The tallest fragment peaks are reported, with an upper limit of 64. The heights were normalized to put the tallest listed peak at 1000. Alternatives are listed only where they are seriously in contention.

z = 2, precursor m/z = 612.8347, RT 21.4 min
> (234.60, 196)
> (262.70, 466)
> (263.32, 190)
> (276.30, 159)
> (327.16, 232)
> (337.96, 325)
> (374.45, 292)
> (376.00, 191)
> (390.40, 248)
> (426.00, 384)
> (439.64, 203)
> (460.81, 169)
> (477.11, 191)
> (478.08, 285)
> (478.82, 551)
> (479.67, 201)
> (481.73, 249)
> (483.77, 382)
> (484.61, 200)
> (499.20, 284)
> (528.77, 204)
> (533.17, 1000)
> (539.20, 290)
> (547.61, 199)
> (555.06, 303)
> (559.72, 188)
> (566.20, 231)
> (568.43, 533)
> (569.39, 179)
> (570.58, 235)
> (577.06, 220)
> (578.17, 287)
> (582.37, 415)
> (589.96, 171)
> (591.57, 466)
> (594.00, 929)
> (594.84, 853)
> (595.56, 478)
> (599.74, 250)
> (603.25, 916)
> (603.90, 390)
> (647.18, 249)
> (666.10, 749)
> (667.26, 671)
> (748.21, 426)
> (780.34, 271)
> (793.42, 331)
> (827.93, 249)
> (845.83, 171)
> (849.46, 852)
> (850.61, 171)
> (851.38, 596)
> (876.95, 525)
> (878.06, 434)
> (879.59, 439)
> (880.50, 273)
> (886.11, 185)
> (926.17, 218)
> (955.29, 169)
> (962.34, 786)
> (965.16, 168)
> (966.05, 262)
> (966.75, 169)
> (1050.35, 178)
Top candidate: YVLTTSQSGIR (prob. 99%)
Modifications: none | Formula: C53H89N15O18 | Precursor error: +3.1 ppm | Matched intensity: 19% | Backbone bonds with an ion: 6 of 10 | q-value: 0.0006 | Organism: Trichococcus patagoniensis | Precursor neutral mass: 1223.655 Da
Ion assignments:
376.00 b3
477.11 b4
481.73 y9²⁺
578.17 b5
603.90 precursor-H2O²⁺
647.18 y6
748.21 y7
793.42 b7
849.46 y8
850.61 y8 M+1
962.34 y9
1050.35 b10

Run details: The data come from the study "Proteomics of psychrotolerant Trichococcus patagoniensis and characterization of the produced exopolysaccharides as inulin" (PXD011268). Species sampled: Trichococcus patagoniensis. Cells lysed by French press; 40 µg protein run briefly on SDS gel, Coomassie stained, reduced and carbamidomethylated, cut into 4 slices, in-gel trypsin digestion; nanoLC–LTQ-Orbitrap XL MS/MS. Recorded for this sample: strain: DSM 18806T; material: cells; treatment: growth at 0 °C; extract: French press lysate, in-gel tryptic digest; fraction: gel slice c. Proteins were subjected to digestion with trypsin. Fragmentation by CID. Fragment tolerance: 0.5 m/z.